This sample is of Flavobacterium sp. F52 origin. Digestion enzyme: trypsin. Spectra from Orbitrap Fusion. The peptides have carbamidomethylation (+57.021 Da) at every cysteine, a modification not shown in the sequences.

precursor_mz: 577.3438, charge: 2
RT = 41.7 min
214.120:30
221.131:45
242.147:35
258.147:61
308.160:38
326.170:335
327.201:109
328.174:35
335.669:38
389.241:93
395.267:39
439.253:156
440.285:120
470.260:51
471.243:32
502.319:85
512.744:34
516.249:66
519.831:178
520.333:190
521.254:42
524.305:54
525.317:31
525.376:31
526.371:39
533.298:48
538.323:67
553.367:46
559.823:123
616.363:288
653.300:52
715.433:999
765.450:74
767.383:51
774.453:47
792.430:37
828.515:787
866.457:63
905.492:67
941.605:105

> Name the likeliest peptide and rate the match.
DPLLVNLIEK - 0.99

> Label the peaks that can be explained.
{"715.433": "y6", "828.515": "y7", "326.170": "b3", "616.363": "y5", "520.333": "y9^2+ 13C", "519.831": "y9^2+", "439.253": "b4", "440.285": "int LLVN", "327.201": "int LVN", "941.605": "y8", "389.241": "y3", "502.319": "y4", "765.450": "b7", "538.323": "b5", "258.147": "y2-H2O", "470.260": "int NLIE", "308.160": "b3-H2O", "214.120": "int VN"}

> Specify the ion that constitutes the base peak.
m/z 715.433 corresponds to y6, i.e. the last 6 residues (VNLIEK), charge 1+.

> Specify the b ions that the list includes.
b3, b4, b5 and b7.

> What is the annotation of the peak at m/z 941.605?
What appears at m/z 941.605 is y8, namely the last 8 residues (LLVNLIEK), charge 1+.

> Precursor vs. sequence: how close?
Error -2.1 ppm vs. calculated m/z 577.3450.